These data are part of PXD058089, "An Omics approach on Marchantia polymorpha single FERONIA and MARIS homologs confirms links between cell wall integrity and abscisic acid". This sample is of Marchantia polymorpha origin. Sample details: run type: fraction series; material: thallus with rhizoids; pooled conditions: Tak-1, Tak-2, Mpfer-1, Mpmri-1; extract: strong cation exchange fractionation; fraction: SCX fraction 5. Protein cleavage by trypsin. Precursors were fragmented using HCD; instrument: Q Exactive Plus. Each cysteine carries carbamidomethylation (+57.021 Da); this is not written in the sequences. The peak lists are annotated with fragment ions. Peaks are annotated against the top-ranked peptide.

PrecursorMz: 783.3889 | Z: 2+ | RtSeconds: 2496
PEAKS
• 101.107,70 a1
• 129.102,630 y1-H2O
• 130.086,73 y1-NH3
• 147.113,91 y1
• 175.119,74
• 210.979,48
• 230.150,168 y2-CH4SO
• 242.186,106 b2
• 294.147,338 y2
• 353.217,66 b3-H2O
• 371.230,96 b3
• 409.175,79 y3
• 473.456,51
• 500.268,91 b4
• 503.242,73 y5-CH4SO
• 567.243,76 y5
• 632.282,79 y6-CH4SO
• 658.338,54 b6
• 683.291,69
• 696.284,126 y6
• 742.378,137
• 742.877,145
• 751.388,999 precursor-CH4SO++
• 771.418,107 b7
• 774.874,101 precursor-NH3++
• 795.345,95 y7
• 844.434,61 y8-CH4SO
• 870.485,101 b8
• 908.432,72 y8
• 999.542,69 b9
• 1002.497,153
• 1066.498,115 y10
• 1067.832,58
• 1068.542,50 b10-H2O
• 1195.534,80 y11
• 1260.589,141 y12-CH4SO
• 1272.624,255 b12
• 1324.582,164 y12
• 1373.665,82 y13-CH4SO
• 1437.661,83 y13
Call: KLEEGTLVESADM(ox)K
Match confidence: 0.99
Modified residues: oxidation on M13 | Elemental formula: C65H112N16O26S | Intensity explained: 87% | Bonds covered: 11 of 13 | From protein: isopentenyl-diphosphate Delta-isomerase (AXG93_745s1210, A0A176VQY4) | Protein's organism: Marchantia polymorpha | Neutral mass: 1564.763 Da | Order not fixed by the main ion series: G5-T6, S10-A11